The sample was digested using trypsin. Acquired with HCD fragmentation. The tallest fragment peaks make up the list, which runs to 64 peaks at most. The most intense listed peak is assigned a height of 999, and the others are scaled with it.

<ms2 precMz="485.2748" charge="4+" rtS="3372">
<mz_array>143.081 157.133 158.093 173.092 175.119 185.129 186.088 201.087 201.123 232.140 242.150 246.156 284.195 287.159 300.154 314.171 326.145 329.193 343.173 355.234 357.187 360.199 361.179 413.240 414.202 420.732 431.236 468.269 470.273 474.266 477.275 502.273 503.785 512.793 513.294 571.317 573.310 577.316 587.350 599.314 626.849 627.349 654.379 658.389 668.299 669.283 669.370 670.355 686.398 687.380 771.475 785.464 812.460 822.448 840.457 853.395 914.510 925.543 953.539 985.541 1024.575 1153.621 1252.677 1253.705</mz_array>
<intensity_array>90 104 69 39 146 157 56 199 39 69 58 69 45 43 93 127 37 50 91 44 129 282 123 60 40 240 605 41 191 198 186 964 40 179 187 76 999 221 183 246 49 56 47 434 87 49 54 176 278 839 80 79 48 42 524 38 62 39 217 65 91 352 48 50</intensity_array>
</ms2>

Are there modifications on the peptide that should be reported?
Yes, this peptide carries acetylation on K7.

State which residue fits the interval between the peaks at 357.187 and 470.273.
Here the gap is 113.086, a match for leucine or isoleucine (L/I) with its residue mass of 113.084.

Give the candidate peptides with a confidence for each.
RAELEAK[Acetyl]LAEVLAAANAR
ID confidence: high
Runners-up: n/a

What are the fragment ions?
143.08,int. AA
157.13,int. LA-CO
158.09,y1-NH3
173.09,int. AE-CO
175.12,y1
185.13,int. LA
186.09,int. AN
201.09,int. AE
242.15,int. AK[Acetyl]
246.16,y2
284.20,int. K[Acetyl]L
287.16,y6²⁺
300.15,int. AEV
314.17,int. AEL
329.19,a3
343.17,y3-NH3
355.23,int. AK[Acetyl]L
357.19,b3
360.20,y3
413.24,int. LAEV
420.73,b7²⁺
431.24,y4
468.27,b8-H2O²⁺
470.27,b4
477.28,b8²⁺
502.27,y5
503.79,b9-H2O²⁺
512.79,b9²⁺
513.29,b9²⁺ isotope
571.32,a5
573.31,y6
577.32,b10²⁺
599.31,b5
626.85,b11²⁺
627.35,b11²⁺ isotope
669.37,y7-NH3
670.36,b6
686.40,y7
785.46,y8
812.46,a7
822.45,b7-H2O
840.46,b7
914.51,y9
925.54,a8
953.54,b8
985.54,y10
1024.58,b9
1153.62,b10

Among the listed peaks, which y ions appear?
y1, y2, y3, y4, y5, y6, y7, y8, y9 and y10.